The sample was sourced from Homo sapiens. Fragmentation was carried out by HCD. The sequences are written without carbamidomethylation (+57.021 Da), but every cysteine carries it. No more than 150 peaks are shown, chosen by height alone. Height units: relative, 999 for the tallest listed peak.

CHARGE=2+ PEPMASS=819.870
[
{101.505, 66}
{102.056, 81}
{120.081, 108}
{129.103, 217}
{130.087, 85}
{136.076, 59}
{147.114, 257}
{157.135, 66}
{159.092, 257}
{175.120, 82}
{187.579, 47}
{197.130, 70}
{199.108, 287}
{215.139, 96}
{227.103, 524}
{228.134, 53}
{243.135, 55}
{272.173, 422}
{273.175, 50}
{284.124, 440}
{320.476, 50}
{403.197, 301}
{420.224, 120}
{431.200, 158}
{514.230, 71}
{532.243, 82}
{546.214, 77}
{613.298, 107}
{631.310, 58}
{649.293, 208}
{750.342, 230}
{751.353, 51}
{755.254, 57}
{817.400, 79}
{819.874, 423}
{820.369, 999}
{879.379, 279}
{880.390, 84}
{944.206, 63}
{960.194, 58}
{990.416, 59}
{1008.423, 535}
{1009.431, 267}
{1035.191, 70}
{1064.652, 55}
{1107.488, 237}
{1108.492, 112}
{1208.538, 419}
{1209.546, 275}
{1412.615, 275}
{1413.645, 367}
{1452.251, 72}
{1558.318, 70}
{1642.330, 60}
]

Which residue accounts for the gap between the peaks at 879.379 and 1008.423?
Measured gap 129.044 versus residue mass 129.043: a match to glutamate (E).

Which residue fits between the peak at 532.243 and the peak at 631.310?
Peak-to-peak difference 99.067; matches valine (V), residue mass 99.068.

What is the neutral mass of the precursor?
1637.725 Da; that is (m/z − 1.00728) times 2.

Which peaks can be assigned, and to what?
147.11,y1
420.22,y3
649.29,y6
750.34,y7
879.38,y8
1008.42,y9
1107.49,y10
1208.54,y11
1412.62,y13
227.10,b2
284.12,b3
431.20,b4
532.24,b5
631.31,b6
129.10,y1-18
130.09,y1-17
403.20,y3-17
990.42,y9-18
514.23,b5-18
613.30,b6-18
199.11,a2
102.06,E immonium
120.08,F immonium
159.09,W immonium
880.39,y8 M+1
1009.43,y9 M+1
1108.49,y10 M+1
1209.55,y11 M+1

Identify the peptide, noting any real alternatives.
PEGFTVEETGGDSWK [99%]